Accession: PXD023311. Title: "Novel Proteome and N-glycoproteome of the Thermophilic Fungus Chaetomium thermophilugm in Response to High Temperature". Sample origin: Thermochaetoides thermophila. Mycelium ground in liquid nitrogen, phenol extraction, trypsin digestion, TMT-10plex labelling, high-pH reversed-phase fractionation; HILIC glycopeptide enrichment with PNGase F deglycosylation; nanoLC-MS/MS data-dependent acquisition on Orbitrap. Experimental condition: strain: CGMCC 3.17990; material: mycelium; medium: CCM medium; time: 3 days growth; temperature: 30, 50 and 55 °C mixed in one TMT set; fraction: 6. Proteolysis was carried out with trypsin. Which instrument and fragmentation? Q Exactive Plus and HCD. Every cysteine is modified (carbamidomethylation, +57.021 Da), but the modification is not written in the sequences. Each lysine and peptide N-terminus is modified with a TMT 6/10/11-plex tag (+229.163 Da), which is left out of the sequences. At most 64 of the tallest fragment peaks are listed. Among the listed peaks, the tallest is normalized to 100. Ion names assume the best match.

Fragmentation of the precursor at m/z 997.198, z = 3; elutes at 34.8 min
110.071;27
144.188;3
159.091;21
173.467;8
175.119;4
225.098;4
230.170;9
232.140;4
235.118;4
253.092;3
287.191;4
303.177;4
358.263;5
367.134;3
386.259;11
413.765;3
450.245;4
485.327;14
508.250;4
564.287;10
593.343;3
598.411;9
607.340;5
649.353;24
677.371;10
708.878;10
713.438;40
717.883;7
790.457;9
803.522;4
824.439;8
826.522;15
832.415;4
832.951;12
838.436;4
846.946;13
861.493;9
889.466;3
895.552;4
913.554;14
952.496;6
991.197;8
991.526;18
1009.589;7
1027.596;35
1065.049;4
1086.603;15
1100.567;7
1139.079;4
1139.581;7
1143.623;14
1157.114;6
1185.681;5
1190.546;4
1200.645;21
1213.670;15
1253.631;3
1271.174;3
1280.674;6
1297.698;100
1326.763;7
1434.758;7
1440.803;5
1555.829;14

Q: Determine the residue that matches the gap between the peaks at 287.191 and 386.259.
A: A gap of 99.068 fits valine (V), residue mass 99.068.

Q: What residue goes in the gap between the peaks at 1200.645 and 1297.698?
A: Peak-to-peak difference 97.053; matches proline (P), residue mass 97.053.

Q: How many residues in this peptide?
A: Number of residues: 26.

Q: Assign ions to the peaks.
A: 175.119 -> y(1); 232.140 -> y(2); 303.177 -> y(3); 450.245 -> y(4); 564.287 -> y(5); 677.371 -> y(6); 790.457 -> y(7); 861.493 -> y(8); 1086.603 -> y(10); 1143.623 -> y(11); 1200.645 -> y(12); 1297.698 -> y(13); 649.353 -> y(13)(2+); 1434.758 -> y(14); 717.883 -> y(14)(2+); 832.415 -> y(16)(2+); 1139.079 -> y(21)(2+); 287.191 -> b(1); 386.259 -> b(2); 485.327 -> b(3); 598.411 -> b(4); 713.438 -> b(5); 826.522 -> b(6); 913.554 -> b(7); 1027.596 -> b(8); 1213.670 -> b(9); 1326.763 -> b(10); 1440.803 -> b(11); 1555.829 -> b(12); 846.946 -> b(13)(2+); 952.496 -> b(16)(2+); 1065.049 -> b(18)(2+); 1100.567 -> b(19)(2+); 1157.114 -> b(20)(2+); 1280.674 -> y(13)-NH3; 1009.589 -> b(8)-H2O; 838.436 -> b(13)-NH3(2+); 358.263 -> a(2); 1185.681 -> a(9); 991.197 -> p-H2O(3+); 991.526 -> p-NH3(3+); 225.098 -> internal-DH-CO; 235.118 -> internal-HP; 253.092 -> internal-DH; 367.134 -> internal-NDH; 508.250 -> internal-PGGPQA; 110.071 -> imm(H); 159.091 -> imm(W); 230.170 -> whole tag; 1139.581 -> y(21)(2+) M+1

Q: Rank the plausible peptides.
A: GVVLDLSNWLNDHPGGPQALINFAGR
Est. probability: 0.99
Not ruled out: n/a